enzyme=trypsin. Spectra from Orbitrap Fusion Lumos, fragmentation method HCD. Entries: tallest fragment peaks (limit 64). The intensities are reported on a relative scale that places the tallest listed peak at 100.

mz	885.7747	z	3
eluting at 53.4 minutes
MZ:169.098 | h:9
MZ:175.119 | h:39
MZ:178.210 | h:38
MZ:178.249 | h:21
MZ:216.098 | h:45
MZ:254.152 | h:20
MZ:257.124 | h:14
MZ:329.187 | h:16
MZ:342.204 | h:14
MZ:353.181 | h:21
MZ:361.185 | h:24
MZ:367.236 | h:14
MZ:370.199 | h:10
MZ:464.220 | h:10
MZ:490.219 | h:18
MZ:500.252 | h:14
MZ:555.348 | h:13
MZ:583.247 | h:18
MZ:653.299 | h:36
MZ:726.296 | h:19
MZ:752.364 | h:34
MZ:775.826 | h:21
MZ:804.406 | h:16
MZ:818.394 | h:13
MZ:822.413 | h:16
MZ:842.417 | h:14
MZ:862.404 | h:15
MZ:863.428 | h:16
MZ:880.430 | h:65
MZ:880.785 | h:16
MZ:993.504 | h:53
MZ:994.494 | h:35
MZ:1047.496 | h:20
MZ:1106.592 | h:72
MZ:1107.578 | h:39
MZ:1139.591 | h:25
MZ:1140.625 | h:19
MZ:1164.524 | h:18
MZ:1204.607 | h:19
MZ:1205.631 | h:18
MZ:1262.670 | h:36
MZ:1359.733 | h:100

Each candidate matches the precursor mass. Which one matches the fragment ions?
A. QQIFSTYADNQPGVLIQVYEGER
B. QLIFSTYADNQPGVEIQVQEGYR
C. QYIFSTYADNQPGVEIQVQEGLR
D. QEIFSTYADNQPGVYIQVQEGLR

Option A, QQIFSTYADNQPGVLIQVYEGER.

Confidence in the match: 99%
Peak identities: {"1359.733": "y12", "1106.592": "y9", "880.430": "y7", "993.504": "y8", "175.119": "y1", "653.299": "y5", "1262.670": "y11", "752.364": "y6", "361.185": "y3", "353.181": "b3-17", "254.152": "int. PGV", "490.219": "y4", "1205.631": "y10", "862.404": "y7-18", "500.252": "b4-17", "367.236": "int. PGVL", "257.124": "b2"}